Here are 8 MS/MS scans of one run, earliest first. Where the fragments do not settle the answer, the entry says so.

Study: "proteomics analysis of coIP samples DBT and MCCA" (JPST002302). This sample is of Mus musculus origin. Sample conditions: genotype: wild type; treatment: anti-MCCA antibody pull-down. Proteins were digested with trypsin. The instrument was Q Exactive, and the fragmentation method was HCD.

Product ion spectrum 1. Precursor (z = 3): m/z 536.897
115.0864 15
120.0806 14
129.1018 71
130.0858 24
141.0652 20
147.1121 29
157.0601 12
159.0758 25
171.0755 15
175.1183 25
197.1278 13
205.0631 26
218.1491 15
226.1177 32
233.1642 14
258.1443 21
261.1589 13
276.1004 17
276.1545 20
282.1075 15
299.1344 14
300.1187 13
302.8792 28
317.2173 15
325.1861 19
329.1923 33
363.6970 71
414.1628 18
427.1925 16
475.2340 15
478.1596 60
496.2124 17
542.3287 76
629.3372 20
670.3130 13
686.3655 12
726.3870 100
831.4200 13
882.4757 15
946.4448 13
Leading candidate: M(+15.99)GASDPSDSSDPQVAK at M+1
Est. probability: 99%
Alternatives: n/a
Backbone bonds with an ion: 9 of 15; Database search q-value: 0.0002; Order taken from the database: M1-G2, S4-D5, P6-S7, S9-D11, P12-Q13
Assigned peaks:
y5	542.3287
y1-18	129.1018
b5	478.1596
int PQ	226.1177
y1	147.1121
b2	205.0631
int AS	159.0758
y1-17	130.0858
b2-64	141.0652
int PQV	325.1861
b5-64	414.1628
b3	276.1004
int SDP-18	282.1075
y2	218.1491
y3	317.2173
b4-64	299.1344
y8	831.4200
y9	946.4448
int SDP	300.1187

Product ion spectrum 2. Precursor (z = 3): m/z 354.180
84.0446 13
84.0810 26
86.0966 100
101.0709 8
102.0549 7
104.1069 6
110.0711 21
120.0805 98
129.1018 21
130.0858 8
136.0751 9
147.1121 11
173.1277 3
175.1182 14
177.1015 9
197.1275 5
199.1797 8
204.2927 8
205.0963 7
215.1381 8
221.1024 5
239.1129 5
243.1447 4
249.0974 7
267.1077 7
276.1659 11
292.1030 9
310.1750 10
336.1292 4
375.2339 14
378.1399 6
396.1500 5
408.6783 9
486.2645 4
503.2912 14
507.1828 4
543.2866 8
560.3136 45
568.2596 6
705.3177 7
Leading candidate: LIEHQ(+0.98)EYK
Est. probability: 65%
Alternatives: n/a
Assigned peaks:
immonium L/I	86.0966
immonium K-17	84.0810
immonium H	110.0711
y1-18	129.1018
immonium E-18	84.0446
y1	147.1121
y2	310.1750
y6-18(2+)	408.6783
immonium Y	136.0751
a2	199.1797
y1-17	130.0858
immonium E	102.0549
y5	705.3177
int EHQ(+0.98)-18	378.1399
y4	568.2596
int EHQ(+0.98)	396.1500

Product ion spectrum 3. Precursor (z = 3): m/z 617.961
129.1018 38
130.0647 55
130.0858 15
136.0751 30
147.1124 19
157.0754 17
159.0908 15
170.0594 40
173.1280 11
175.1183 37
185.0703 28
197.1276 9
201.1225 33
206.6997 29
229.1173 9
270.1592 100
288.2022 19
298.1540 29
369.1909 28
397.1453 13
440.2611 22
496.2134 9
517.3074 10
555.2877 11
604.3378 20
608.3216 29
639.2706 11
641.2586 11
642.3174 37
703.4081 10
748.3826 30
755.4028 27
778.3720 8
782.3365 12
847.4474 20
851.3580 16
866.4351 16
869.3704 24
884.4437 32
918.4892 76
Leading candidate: DLKDFM(+31.99)SVELSDGHVK
Est. probability: 85%
Alternatives: n/a
Backbone bonds with an ion: 9 of 15; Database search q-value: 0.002; Order taken from the database: D1-L2, K3-M6, G13-V15
Assigned peaks:
y1-18	129.1018
y6	642.3174
a2	201.1225
y8	884.4437
y7	755.4028
b7	869.3704
y4	440.2611
y1	147.1124
y8-18	866.4351
b7-18	851.3580
y1-17	130.0858
int SDGH	397.1453
b6	782.3365
y5	555.2877
b2	229.1173

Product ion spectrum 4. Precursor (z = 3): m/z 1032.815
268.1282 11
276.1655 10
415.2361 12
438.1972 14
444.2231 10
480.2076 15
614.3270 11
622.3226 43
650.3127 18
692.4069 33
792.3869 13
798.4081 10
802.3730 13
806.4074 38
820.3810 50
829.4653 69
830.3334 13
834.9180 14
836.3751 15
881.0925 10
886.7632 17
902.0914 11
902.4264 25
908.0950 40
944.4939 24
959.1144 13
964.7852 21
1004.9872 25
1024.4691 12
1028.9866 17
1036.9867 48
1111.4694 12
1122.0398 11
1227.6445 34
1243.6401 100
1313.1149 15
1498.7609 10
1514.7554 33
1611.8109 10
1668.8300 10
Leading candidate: GFP(+15.99)GPP(+15.99)GPDGLP(+15.99)GSM(+15.99)GPP(+15.99)GTP(+15.99)SVDHGFLVTR
Est. probability: 30%
Alternatives: n/a
Assigned peaks:
y11	1243.6401
y7	829.4653
y20(2+)	1036.9867
y11(2+)	622.3226
y15(2+)	806.4074
y6	692.4069
y14	1514.7554
y20-64(2+)	1004.9872
y8	944.4939
y29(3+)	964.7852
int PP(+15.99)GPD	480.2076
y26(2+)	1313.1149
y16(2+)	834.9180
int P(+15.99)GPP(+15.99)G	438.1972
y7(2+)	415.2361
b11	1024.4691
int P(+15.99)GP	268.1282
y22(2+)	1122.0398
y15	1611.8109
y2	276.1655
y16	1668.8300

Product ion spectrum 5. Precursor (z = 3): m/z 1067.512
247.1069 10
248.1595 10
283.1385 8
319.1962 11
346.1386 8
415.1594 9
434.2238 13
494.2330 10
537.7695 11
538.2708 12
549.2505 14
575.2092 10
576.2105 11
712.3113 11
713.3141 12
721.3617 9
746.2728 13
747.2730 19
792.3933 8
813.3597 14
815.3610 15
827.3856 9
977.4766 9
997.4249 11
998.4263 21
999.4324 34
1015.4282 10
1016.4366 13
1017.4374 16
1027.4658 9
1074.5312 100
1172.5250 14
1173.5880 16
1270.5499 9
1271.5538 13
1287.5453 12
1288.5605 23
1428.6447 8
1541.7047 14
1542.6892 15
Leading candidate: IESSSSHVAEGQTLDLNC(+57.02)VVPGQAQVTW(+31.99)R
Est. probability: 40%
Alternatives: n/a
Assigned peaks:
y9	1074.5312
y10	1173.5880
b15	1541.7047
y9(2+) M+1	538.2708
y9(2+)	537.7695
y3	494.2330
b8	827.3856
y8	977.4766
b10	1027.4658
y5	721.3617
y6	792.3933
int PGQ	283.1385

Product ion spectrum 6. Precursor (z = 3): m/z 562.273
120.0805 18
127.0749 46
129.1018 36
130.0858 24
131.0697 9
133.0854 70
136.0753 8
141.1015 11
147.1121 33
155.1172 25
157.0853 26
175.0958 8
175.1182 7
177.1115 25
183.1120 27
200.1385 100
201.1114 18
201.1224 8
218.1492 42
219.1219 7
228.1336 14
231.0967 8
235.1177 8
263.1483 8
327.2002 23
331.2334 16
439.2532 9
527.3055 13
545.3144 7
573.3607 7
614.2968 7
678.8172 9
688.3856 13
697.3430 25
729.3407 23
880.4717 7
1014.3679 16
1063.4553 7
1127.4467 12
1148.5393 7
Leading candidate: NLTEEM(+15.99)AGLDEIIAK plus a sodium ion in place of a proton (+21.982 Da), site not determined
Est. probability: 90%
Alternatives: n/a
Assigned peaks:
a2	200.1385
y2	218.1492
y1-18	129.1018
y1	147.1121
y13-64(2+)	697.3430
y1-17	130.0858
y13(2+)	729.3407
y3	331.2334
b2	228.1336
y12(2+)	678.8172
y2-17	201.1224
y5	573.3607
y8	880.4717
y11(2+)	614.2968

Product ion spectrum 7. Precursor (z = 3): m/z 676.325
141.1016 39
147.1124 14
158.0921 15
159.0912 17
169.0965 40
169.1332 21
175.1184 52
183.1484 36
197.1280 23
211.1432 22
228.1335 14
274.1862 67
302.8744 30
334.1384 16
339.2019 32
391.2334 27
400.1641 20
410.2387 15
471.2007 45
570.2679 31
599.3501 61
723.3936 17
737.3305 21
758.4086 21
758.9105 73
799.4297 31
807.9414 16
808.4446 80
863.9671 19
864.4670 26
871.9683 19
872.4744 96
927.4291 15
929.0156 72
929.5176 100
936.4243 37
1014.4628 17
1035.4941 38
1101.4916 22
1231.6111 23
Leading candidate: (+26.02)-VC(+57.02)NAVVSGLSSGQEYQFR
Est. probability: 40%
Alternatives: n/a
Assigned peaks:
y1	175.1184
b4	471.2007
b5	570.2679
y9	1101.4916
b3	400.1641
y8	1014.4628
y7	927.4291
y1-17	158.0921

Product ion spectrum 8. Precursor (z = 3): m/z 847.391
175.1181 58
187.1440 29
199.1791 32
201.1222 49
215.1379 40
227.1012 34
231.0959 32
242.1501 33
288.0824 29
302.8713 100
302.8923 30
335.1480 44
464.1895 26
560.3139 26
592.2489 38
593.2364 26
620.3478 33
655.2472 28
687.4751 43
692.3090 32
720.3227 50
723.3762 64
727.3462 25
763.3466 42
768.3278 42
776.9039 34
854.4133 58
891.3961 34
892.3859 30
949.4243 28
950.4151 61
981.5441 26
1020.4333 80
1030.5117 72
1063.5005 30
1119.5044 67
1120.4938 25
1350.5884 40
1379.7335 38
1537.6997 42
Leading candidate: KM(+15.99)ESDLTQ(+0.98)LQTEVEEAVQEC(+57.02)R
Est. probability: 40%
Alternatives: KM(+15.99)ESDLTQLQTEVEEAVQ(+0.98)EC(+57.02)R, 30%; KM(+15.99)ESDLTQLQTEVEEAVQEC(+57.02)R at M+1, 20%
Assigned peaks (top candidate):
y8	1020.4333
y9	1119.5044
b8	950.4151
y1	175.1181
b6	720.3227
y2	335.1480
y4	592.2489
y7	891.3961
b9	1063.5005
y3	464.1895